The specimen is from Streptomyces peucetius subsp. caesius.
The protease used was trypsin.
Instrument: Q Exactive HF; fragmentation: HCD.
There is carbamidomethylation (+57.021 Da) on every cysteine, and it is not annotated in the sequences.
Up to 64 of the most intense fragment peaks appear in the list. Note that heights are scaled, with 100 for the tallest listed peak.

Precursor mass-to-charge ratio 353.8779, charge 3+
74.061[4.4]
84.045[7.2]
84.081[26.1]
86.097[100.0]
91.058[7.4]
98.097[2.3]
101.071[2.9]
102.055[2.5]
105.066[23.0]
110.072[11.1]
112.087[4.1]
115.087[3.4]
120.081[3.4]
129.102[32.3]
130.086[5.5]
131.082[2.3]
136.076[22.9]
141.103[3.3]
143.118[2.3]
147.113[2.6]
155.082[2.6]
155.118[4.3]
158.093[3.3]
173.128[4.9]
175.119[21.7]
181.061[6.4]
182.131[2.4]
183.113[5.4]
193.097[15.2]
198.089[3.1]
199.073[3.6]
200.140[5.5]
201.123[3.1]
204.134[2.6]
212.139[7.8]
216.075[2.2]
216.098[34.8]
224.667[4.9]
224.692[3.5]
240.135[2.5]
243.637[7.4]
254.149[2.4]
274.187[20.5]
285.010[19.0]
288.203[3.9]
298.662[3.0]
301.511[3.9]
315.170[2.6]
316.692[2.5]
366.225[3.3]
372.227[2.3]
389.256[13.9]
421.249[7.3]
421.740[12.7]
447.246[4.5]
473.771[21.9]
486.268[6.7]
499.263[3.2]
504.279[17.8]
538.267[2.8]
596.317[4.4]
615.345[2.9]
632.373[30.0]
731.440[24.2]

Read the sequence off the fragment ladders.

The precursor m/z of 353.8779 at charge 3+ translates to a neutral mass of 1058.612 Da.

y ladder as read from the C-terminus, with water plus a proton (19.018) as the base:
y1 175.119: +156.101 = R
y2 288.203: +113.084 = L/I
y3 389.256: +101.053 = T
y4 504.279: +115.023 = D
y5 632.373: +128.094 = K
y6 731.440: +99.067 = V
How far from the last y ion to MH+? 328.18 = a gap, not read here

Combined: [328.18 Da]VKDTLR. These steps give only the mass of each gap. L stands for leucine or isoleucine, which have the same mass.

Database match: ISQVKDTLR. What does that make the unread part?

328.18 = ISQ (calculated 328.175)
The whole peptide comes to 1058.608 Da, against 1058.612 measured.

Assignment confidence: very strong
Interpreted peaks: 175.119 [y1 +R] | 288.203 [y2 +L] | 389.256 [y3 +T] | 504.279 [y4 +D] | 632.373 [y5 +K] | 316.692 [y5²⁺] | 731.440 [y6 +V] | 366.225 [y6²⁺] | 473.771 [y8²⁺ +SQ] | 201.123 [b2 +IS] | 158.093 [y1-NH3] | 372.227 [y3-NH3] | 486.268 [y4-H2O] | 243.637 [y4-H2O²⁺] | 615.345 [y5-NH3] | 421.249 [y7-H2O²⁺] | 421.740 [y7-NH3²⁺] | 183.113 [b2-H2O] | 173.128 [a2] | 198.089 [internal SQ-H2O] | 216.098 [internal SQ] | 315.170 [internal SQV] | 74.061 [T immonium] | 84.045 [Q-NH3 immonium] | 84.081 [K-NH3 immonium] | 86.097 [L/I immonium] | 101.071 [Q immonium] | 112.087 [R-NH3 immonium]